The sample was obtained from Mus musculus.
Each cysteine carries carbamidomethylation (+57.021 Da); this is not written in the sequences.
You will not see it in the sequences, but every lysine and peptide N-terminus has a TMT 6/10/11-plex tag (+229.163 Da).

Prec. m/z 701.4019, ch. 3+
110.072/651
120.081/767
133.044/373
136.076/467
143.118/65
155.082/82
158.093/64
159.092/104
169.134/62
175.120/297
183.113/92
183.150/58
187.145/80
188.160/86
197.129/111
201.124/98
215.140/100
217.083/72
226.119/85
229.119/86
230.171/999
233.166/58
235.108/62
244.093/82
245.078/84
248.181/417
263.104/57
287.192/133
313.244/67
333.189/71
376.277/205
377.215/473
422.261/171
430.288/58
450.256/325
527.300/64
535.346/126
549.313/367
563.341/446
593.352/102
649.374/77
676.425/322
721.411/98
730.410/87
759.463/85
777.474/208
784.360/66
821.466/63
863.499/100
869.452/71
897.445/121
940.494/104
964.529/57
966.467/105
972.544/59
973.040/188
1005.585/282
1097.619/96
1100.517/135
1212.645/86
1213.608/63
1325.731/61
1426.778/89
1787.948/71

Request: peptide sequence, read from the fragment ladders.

The neutral mass is 2101.184 Da for the 3+ precursor at m/z 701.4019.

With water plus a proton (19.018) as the starting point, the y ladder from the C-terminus reads:
y1 175.120: +156.102 = R
y3 377.215: +202.095 = a mass that would fit A + M, or T + T
y(n) 1097.619: +720.404 = unidentified residues
y(n) 1212.645: +115.026 = a gap consistent with D
y(n) 1325.731: +113.086 = L/I
y(n) 1426.778: +101.047 = T
Interval from the last y ion to the full peptide (MH+): 675.41 = unidentified residues

From the N-terminus, the b series, with one proton (1.007) as its origin:
b1 287.192: +286.185 = G with the terminal +229.16
b2 450.256: +163.064 = Y
b3 563.341: +113.085 = L/I
b4 676.425: +113.084 = L/I
b5 777.474: +101.049 = T
b7 1005.585: +228.111 = a mass that would fit D + L/I, or E + V, or M + P

What the steps support is GYLLTL[gap 115.026][gap 720.404][gap 202.095]R; they leave the rest open. Mass does not tell L from I, so L stands for either.

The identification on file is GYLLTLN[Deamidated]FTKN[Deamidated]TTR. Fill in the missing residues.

N[Deamidated] weighs 115.027, for the gap of 115.026.
FTK[TMT6plex]N[Deamidated] weighs 720.401, for the gap of 720.404.
TT weighs 202.095, for the gap of 202.095.
Calculated mass 2101.183 Da; observed 2101.184 Da.

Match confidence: firm
Labelled peaks: 175.120 [y1]; 377.215 [y3]; 1097.619 [y7]; 549.313 [y7^2]; 1212.645 [y8]; 1325.731 [y9]; 1426.778 [y10]; 287.192 [b1]; 450.256 [b2]; 563.341 [b3]; 676.425 [b4]; 777.474 [b5]; 1005.585 [b7]; 863.499 [b11^2]; 158.093 [y1-NH3]; 759.463 [b5-H2O]; 422.261 [a2]; 535.346 [a3]; 187.145 [internal LT-CO]; 197.129 [internal LT-H2O]; 201.124 [internal LN[Deamidated]-CO]; 215.140 [internal LT]; 217.083 [internal N[Deamidated]T]; 229.119 [internal LN[Deamidated]]; 235.108 [internal N[Deamidated]F-CO]; 263.104 [internal N[Deamidated]F]; 721.411 [internal N[Deamidated]FTK]; 120.081 [imm F]; 136.076 [imm Y]; 230.171 [tag ion]